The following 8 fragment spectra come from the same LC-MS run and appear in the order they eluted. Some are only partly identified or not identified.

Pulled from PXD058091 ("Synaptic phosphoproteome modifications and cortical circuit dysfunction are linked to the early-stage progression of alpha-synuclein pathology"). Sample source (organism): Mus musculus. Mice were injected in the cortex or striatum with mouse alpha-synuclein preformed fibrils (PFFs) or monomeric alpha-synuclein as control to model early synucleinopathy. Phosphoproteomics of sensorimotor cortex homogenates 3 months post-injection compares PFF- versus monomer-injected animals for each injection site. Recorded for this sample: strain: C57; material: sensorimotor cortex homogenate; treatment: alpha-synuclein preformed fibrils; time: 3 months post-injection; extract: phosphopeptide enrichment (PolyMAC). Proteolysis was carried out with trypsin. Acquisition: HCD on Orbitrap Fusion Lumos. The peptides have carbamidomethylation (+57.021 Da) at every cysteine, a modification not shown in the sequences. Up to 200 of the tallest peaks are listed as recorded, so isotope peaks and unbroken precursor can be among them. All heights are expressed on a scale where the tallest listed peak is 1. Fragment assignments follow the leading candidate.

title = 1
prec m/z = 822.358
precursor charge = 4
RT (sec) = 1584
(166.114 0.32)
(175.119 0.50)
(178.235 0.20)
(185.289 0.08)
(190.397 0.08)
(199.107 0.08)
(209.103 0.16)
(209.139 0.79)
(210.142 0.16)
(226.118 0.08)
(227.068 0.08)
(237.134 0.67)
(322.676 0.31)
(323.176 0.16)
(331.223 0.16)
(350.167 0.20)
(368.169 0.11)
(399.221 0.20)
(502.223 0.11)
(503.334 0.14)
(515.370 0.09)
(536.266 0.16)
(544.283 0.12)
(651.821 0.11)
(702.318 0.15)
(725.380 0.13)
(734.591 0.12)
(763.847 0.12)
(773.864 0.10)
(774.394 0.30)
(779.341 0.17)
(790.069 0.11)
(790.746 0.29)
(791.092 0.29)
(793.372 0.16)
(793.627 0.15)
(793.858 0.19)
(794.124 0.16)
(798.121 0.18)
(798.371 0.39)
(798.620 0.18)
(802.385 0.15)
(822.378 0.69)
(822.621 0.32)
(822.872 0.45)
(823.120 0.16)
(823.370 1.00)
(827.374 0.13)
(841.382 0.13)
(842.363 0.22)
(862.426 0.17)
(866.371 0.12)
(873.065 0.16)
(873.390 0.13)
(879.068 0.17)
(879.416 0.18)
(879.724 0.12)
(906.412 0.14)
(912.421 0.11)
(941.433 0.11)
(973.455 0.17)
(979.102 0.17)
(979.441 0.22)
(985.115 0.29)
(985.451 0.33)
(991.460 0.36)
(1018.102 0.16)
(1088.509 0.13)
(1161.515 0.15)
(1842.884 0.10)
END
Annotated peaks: y1 = 175.119, y2 = 331.223, y2^2 = 166.114, y5^2 = 322.676, b2 = 237.134, b3-18 = 350.167, b5-98 = 536.266, b10-98^2 = 502.223, b12-98 = 1161.515, a2 = 209.139, a2 isotope = 210.142, y5^2 isotope = 323.176
Potential peptides: {"HVMS[Phospho]VHASGDASHTARDEVDAAESTPTDRR with an M+1 precursor": "moderate, 65%", "HVMSVHAS[Phospho]GDASHTARDEVDAAESTPTDRR with an M+1 precursor": "very weak, 20%", "anything else": "very weak, 15%"}

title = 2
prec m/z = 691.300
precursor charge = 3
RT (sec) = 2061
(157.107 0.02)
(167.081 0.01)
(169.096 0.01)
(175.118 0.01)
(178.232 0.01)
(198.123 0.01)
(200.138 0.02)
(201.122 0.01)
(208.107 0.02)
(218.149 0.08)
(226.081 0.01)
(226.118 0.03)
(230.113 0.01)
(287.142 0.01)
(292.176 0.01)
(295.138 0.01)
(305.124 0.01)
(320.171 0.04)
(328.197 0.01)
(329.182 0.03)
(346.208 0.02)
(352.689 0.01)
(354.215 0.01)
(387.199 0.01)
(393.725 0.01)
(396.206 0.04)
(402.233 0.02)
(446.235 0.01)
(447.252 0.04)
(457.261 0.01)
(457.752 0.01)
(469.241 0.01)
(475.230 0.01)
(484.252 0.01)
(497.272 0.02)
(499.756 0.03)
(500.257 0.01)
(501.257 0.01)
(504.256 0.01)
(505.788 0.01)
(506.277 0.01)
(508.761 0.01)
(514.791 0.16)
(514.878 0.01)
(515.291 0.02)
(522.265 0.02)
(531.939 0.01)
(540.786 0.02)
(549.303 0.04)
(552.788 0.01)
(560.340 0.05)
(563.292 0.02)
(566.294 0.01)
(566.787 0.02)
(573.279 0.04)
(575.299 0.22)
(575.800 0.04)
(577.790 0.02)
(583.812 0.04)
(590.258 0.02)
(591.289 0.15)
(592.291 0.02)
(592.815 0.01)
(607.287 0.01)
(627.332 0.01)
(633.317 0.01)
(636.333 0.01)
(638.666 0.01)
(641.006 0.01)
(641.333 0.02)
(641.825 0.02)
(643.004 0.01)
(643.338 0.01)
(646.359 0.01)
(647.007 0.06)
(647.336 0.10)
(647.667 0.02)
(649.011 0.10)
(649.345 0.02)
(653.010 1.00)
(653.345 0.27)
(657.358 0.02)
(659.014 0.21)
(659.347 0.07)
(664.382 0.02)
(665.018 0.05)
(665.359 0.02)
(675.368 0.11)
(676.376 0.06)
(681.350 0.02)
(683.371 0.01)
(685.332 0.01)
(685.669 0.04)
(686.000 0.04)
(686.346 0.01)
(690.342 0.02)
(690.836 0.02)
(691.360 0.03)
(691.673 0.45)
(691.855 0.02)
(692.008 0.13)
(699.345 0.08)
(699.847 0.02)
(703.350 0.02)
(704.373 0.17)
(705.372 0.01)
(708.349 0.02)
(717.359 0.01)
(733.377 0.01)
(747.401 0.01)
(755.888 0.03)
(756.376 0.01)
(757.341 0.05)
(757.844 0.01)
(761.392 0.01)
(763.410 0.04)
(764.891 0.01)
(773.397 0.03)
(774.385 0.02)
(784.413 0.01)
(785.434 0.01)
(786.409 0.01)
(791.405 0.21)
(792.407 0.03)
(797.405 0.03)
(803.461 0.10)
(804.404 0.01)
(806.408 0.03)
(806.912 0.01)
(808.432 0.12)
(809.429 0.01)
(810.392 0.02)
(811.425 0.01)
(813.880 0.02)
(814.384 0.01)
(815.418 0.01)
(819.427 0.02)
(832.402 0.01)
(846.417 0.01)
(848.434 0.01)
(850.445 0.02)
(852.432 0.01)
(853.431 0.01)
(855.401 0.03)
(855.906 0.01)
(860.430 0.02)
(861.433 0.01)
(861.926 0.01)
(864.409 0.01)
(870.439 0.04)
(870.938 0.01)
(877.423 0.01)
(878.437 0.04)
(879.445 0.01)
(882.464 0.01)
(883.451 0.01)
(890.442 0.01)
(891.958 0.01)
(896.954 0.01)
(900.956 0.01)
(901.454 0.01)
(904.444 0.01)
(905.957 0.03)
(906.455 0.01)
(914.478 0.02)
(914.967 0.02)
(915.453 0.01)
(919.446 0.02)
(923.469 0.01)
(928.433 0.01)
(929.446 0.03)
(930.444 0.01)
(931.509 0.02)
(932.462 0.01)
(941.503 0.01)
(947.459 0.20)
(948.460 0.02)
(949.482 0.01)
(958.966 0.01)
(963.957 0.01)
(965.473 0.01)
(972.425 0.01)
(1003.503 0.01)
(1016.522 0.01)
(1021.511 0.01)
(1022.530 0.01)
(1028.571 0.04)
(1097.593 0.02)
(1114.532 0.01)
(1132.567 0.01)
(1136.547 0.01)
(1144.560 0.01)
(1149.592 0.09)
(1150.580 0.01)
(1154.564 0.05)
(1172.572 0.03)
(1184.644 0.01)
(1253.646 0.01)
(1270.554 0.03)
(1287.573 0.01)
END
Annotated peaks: none
Potential peptides: unassigned

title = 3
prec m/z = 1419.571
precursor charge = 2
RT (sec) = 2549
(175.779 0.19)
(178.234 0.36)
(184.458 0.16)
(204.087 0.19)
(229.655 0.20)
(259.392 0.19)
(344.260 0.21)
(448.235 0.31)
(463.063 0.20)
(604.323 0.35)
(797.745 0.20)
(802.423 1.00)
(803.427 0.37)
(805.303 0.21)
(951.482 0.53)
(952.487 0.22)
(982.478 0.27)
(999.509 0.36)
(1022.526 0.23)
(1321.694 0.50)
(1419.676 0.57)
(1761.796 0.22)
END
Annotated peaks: y3 = 448.235, y5 = 604.323, y7 = 802.423, y9-98 = 999.509, y17-98 = 1761.796, y7 isotope = 803.427
Potential peptides: {"MGSDGESDQASGTSSDEVQS[Phospho]PTGVCLR with an M+1 precursor": "weak, 60%", "anything else": "weak, 40%"}

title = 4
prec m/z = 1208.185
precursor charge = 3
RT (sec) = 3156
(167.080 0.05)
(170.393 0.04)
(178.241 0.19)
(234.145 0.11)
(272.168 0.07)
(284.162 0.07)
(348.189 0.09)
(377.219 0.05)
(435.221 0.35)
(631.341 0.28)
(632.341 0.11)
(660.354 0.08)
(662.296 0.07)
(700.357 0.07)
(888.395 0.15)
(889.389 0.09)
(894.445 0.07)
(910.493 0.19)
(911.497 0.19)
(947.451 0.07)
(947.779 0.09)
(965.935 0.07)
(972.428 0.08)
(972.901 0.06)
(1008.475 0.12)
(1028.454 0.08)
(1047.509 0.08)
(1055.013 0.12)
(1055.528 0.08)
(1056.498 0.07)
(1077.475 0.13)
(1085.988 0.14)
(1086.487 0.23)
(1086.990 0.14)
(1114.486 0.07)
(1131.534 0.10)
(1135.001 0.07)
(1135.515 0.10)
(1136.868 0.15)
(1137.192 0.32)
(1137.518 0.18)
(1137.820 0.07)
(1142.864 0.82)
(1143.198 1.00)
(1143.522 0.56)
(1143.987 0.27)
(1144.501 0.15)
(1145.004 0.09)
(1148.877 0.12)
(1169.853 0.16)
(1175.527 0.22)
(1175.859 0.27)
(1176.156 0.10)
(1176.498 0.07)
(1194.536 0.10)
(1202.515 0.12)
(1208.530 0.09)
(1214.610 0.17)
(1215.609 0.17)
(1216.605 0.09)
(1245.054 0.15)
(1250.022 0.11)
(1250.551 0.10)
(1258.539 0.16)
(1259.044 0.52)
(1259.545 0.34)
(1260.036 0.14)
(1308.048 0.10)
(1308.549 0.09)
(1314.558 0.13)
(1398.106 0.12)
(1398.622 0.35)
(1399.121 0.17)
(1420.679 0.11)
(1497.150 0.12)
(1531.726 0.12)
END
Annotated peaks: y2 = 234.145, y3 = 348.189, y4 = 435.221, y6 = 631.341, y9 = 1008.475, y7-98 = 700.357, y9-98 = 910.493, b12-98 = 1314.558, b17-98^2 = 972.428, b19-98^2 = 1086.487, b20-98^2 = 1143.987, b22-98^2 = 1259.044, p-98^3 = 1175.527, internal PVS = 284.162, y6 isotope = 632.341, y9-98 isotope = 911.497, b19-98^2 isotope = 1086.990, p-98^3 isotope = 1175.859, b22-98^2 isotope = 1259.545, b22-98^2 2nd isotope = 1260.036
Potential peptides: {"MES[Phospho]LGSPRTEEDREN[Deamidated]TQIDDTEPLS[Phospho]PVSNSK": "very weak, 30%", "MESLGS[Phospho]PRTEEDRENTQIDDTEPLS[Phospho]PVSNSK with an M+1 precursor": "very weak, 30%", "MES[Phospho]LGSPRTEEDRENTQ[Deamidated]IDDTEPLS[Phospho]PVSNSK": "very weak, 10%", "MES[Phospho]LGSPRTEEDRENTQIDDTEPLS[Phospho]PVSNSK with an M+1 precursor": "very weak, 10%", "anything else": "very weak, 20%"}

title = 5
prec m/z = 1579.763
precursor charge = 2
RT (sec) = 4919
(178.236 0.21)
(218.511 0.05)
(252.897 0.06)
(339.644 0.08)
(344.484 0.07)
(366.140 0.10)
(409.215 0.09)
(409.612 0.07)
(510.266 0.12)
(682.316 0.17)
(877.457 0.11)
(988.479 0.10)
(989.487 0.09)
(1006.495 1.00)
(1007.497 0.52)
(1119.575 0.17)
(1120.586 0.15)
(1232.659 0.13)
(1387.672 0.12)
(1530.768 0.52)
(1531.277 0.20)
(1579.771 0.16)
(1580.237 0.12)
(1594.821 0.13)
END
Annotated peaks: y3 = 409.215, y6 = 682.316, y9 = 1006.495, y10 = 1119.575, y11 = 1232.659, y15 = 1594.821, y27^2 = 1387.672, y9-18 = 988.479, b6-98 = 510.266, y9-18 isotope = 989.487, y9 isotope = 1007.497, y10 isotope = 1120.586
Potential peptides: {"SKAPGS[Phospho]PVSSLSADQASSSTLLPLNSGEFSR with an M+1 precursor": "weak, 50%", "SKAPGSPVS[Phospho]SLSADQASSSTLLPLNSGEFSR with an M+1 precursor": "very weak, 10%", "SKAPGSPVSS[Phospho]LSADQASSSTLLPLNSGEFSR with an M+1 precursor": "very weak, 10%", "SKAPGSPVSSLS[Phospho]ADQASSSTLLPLNSGEFSR with an M+1 precursor": "very weak, 10%", "anything else": "very weak, 20%"}

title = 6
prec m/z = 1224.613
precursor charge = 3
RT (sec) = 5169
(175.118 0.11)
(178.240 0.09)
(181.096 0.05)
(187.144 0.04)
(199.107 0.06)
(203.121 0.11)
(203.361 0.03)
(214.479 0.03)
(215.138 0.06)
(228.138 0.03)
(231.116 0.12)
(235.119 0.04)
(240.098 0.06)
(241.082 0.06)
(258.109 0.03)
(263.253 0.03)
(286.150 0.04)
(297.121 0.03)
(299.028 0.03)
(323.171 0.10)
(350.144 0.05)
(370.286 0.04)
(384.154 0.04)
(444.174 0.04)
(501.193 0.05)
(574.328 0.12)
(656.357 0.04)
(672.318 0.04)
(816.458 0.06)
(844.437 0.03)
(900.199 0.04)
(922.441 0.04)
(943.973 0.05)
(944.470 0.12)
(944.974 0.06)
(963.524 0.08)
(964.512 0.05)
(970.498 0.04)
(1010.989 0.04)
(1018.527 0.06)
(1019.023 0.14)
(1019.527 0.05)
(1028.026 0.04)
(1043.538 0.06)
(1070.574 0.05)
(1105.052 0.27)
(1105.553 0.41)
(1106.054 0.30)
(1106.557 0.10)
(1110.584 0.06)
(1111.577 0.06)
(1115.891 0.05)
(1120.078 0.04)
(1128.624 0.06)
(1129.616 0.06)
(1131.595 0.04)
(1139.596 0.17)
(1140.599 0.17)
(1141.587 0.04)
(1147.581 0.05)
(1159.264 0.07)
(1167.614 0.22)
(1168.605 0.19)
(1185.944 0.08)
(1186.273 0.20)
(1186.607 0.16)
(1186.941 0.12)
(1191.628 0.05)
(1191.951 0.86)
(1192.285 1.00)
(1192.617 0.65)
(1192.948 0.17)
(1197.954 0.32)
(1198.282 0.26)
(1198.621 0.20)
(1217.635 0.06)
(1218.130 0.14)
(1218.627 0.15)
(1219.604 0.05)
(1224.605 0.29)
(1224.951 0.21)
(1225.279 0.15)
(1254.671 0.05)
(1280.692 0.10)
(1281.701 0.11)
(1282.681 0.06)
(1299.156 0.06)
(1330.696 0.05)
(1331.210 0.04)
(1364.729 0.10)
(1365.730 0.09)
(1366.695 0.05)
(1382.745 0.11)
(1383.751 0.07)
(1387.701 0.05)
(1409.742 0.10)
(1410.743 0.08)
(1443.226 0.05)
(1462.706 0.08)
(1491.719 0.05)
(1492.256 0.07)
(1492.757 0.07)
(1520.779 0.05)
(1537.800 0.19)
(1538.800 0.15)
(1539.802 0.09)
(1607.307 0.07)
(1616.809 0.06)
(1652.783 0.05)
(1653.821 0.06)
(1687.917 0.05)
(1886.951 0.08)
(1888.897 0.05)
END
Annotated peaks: y1 = 175.118, y5 = 574.328, y7 = 816.458, y8 = 963.524, y9 = 1110.584, y10 = 1167.614, y11 = 1280.692, y12 = 1409.742, y13 = 1537.800, y16 = 1886.951, y16^2 = 943.973, y18^2 = 1028.026, y20^2 = 1105.052, y22^2 = 1217.635, y30^3 = 1147.581, b2 = 231.116, b9 = 1070.574, b12 = 1462.706, b14 = 1616.809, y2-17 = 286.150, y13-17 = 1520.779, y17-18^2 = 970.498, y18-18^2 = 1019.023, y26-17^2 = 1491.719, b10-98 = 1139.596, b12-98 = 1364.729, b19-98^2 = 1018.527, a2 = 203.121, p-98^3 = 1191.628, internal PGPA = 323.171, internal PHD = 350.144, y16^2 isotope = 944.470, y16^2 2nd isotope = 944.974, y18-18^2 isotope = 1019.527, y20^2 isotope = 1105.553, y20^2 2nd isotope = 1106.054, y20^2 3rd isotope = 1106.557, b10-98 isotope = 1140.599, y22^2 isotope = 1218.130, y22^2 2nd isotope = 1218.627, y11 isotope = 1281.701, b12-98 isotope = 1365.730, y12 isotope = 1410.743, y13 isotope = 1538.800, y13 2nd isotope = 1539.802
Potential peptides: {"VMLTNIQNRS[Phospho]PKPGPAPHDQELGFFLETGLQR with an M+1 precursor": "strong, 85%", "anything else": "very weak, 15%"}
Chemical formula: C159H253N46O50PS
Share of listed intensity explained: 39%

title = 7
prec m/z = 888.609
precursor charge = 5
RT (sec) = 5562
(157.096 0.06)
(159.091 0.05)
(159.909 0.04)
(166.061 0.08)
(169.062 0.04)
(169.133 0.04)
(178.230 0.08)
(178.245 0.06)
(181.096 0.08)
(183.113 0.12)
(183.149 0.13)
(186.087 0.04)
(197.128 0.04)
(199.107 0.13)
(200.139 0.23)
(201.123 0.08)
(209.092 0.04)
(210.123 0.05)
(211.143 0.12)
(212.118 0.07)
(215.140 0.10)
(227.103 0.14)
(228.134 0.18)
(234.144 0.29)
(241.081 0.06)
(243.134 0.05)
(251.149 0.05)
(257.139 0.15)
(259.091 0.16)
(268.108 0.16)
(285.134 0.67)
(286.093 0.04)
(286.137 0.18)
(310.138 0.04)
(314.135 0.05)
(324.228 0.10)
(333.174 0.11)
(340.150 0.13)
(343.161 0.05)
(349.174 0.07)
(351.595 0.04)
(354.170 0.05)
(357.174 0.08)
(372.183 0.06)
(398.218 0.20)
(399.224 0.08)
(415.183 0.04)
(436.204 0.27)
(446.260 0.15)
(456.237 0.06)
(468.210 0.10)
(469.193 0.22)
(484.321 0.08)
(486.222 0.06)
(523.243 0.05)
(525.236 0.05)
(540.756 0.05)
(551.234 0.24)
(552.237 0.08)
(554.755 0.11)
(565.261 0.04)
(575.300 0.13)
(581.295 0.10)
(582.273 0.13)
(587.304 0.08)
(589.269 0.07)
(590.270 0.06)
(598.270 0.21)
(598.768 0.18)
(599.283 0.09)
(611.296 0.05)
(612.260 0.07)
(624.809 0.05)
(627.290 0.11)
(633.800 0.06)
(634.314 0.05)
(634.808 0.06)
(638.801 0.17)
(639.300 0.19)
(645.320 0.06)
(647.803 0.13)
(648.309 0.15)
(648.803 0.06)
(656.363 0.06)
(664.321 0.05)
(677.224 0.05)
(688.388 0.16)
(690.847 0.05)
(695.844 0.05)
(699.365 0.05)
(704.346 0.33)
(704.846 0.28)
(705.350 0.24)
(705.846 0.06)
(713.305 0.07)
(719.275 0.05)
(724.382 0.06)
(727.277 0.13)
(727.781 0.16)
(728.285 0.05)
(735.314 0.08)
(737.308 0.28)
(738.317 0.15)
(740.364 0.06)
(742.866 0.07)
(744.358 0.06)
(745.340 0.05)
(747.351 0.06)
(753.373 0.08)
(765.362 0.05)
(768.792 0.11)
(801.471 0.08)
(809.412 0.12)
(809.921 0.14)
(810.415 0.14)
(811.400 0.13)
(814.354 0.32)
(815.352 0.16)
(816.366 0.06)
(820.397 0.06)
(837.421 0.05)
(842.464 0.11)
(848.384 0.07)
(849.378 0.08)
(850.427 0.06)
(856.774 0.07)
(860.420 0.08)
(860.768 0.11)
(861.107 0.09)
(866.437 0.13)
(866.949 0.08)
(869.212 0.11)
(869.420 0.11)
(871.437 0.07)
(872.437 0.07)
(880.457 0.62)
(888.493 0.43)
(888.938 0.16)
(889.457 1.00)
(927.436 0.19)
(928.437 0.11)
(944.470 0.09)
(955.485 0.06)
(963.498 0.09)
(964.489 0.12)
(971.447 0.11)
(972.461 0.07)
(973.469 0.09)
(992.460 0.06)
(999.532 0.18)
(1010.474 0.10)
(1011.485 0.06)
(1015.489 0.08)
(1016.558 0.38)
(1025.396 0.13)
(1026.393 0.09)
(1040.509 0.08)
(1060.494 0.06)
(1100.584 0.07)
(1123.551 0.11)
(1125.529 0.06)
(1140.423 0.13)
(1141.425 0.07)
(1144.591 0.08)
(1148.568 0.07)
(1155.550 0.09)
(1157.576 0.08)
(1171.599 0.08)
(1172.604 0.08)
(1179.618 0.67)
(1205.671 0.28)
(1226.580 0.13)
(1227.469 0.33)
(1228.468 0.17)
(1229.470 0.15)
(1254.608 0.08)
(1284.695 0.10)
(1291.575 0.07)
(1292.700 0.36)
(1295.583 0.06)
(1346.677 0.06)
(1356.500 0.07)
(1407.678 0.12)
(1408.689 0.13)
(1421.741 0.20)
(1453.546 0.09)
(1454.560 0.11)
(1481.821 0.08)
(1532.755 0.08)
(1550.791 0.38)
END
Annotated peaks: y2 = 234.144, y3 = 349.174, y4 = 436.204, y5 = 551.234, y6 = 737.308, y8 = 1025.396, y9 = 1140.423, y10 = 1227.469, y11 = 1356.500, y12 = 1453.546, y12^2 = 727.277, b2 = 285.134, b3 = 398.218, b5 = 627.290, b6 = 740.364, b7 = 811.400, b8 = 971.447, b8^2 = 486.222, b9^2 = 554.755, b10^2 = 598.270, b11^2 = 647.803, b12 = 1407.678, b12^2 = 704.346, b14^2 = 809.412, y13-98^2 = 768.792, b10-18^2 = 589.269, b11-18^2 = 638.801, b11-17^2 = 639.300, b13-17^2 = 744.358, b27-18^2 = 1532.755, a2 = 257.139, internal PES = 314.135, internal LPL = 324.228, internal LND = 343.161, imm(W) = 159.091, b2 isotope = 286.137, b3 isotope = 399.224, y5 isotope = 552.237, b10^2 isotope = 598.768, b11^2 isotope = 648.309, b12^2 isotope = 704.846, b12^2 2nd isotope = 705.350, b12^2 3rd isotope = 705.846, y12^2 isotope = 727.781, y12^2 2nd isotope = 728.285, y6 isotope = 738.317, b14^2 isotope = 809.921, y8 isotope = 1026.393, y9 isotope = 1141.425, y10 isotope = 1228.468, y10 2nd isotope = 1229.470, b12 isotope = 1408.689, y12 isotope = 1454.560
Potential peptides: {"FHLNDLACHSVLPLLLTSSHHNALLT[Phospho]PESDCQWDSDSK with an M+1 precursor": "weak, 45%", "FHLNDLACHSVLPLLLT[Phospho]SSHHNALLTPESDCQWDSDSK with an M+1 precursor": "very weak, 15%", "FHLNDLACHSVLPLLLTS[Phospho]SHHNALLTPESDCQWDSDSK with an M+1 precursor": "very weak, 15%", "FHLNDLACHSVLPLLLTSS[Phospho]HHN[Deamidated]ALLTPESDCQWDSDSK": "very weak, 10%"}

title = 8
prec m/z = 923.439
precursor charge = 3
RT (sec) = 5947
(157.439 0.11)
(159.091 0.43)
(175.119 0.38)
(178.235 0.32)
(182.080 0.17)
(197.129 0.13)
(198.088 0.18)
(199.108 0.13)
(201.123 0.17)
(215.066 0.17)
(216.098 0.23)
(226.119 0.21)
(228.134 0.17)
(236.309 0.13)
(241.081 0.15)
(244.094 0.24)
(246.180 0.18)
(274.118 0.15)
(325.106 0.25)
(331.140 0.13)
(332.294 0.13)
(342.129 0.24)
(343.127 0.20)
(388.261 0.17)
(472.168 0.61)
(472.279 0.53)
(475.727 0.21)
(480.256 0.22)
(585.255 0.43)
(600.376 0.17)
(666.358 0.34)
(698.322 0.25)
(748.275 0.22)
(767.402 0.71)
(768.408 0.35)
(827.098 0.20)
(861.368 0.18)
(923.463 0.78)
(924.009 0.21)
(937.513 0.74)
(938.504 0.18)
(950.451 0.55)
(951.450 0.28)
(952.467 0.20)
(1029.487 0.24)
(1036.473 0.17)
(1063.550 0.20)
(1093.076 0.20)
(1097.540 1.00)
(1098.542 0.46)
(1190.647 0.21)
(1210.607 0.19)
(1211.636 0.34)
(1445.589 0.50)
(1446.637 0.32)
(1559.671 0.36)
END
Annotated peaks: y1 = 175.119, y4 = 480.256, y6 = 666.358, y7 = 767.402, y9 = 937.513, y10 = 1097.540, y11 = 1210.607, b2 = 215.066, b3 = 343.127, b4 = 472.168, b5 = 585.255, b6 = 698.322, b12 = 1445.589, internal DQ-28 = 216.098, internal NI = 228.134, internal DQ = 244.094, internal ICG = 331.140, y7 isotope = 768.408, y10 isotope = 1098.542
Potential peptides: {"[Formyl]-ADQELLMYSHDNIICGITSVAFSR": "strong, 90%"}
Chemical formula: C119H186N32O40S2
Share of listed intensity explained: 45%